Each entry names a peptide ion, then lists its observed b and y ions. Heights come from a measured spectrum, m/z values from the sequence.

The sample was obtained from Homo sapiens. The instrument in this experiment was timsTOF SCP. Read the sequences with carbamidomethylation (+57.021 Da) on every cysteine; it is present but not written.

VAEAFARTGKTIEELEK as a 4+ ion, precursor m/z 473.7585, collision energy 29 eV
516.2853 100 b(10)++
518.2820 61 y(4)
566.8091 65 b(11)++
574.3139 49 y(10)++
647.3246 55 y(5)
687.8724 48 b(13)++
861.4564 45 y(7)
861.4570 40 y(15)++
1132.6110 34 b(11)

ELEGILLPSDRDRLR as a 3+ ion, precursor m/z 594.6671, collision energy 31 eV
243.1339 49 b(2)
288.2030 69 y(2)
372.1765 63 b(3)
429.1980 51 b(4)
444.3041 62 y(3)
507.7756 87 y(8)++
542.2820 56 b(5)
559.3311 38 y(4)
564.3176 75 y(9)++
612.3351 92 b(11)++
620.8597 61 y(10)++
655.3661 100 b(6)
677.4017 60 y(11)++
705.9124 63 y(12)++
715.4322 32 y(5)
747.8992 56 b(13)++
770.4337 60 y(13)++

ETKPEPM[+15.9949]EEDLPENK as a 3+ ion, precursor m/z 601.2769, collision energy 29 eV
231.0975 33 b(2)
244.1292 24 y(4)++
261.1557 16 y(2)
415.1917 57 b(7)++
479.7130 49 b(8)++
487.2273 22 y(8)++
487.2511 100 y(4)
560.7450 3 y(9)++
585.2878 42 b(5)
600.3351 21 y(5)
601.7477 44 b(10)++
609.2714 51 y(10)++
682.3406 18 b(6)
715.3621 43 y(6)
722.3190 3 y(12)++
786.3665 40 y(13)++
829.3760 21 b(7)
836.8904 16 y(14)++
844.4047 38 y(7)
958.4186 16 b(8)
973.4473 51 y(8)

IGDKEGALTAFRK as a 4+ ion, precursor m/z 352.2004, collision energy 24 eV
368.2292 100 y(6)++
432.2585 79 y(8)++
450.2823 52 y(3)
521.3195 83 y(4)
622.3671 87 y(5)
671.3359 46 b(7)
735.4512 50 y(6)
863.5098 78 y(8)

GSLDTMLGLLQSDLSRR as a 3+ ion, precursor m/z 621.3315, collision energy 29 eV
531.3362 17 y(4)
572.8253 27 y(10)++
629.3673 68 y(11)++
694.8876 63 y(12)++
745.4114 100 y(13)++
802.9249 72 y(14)++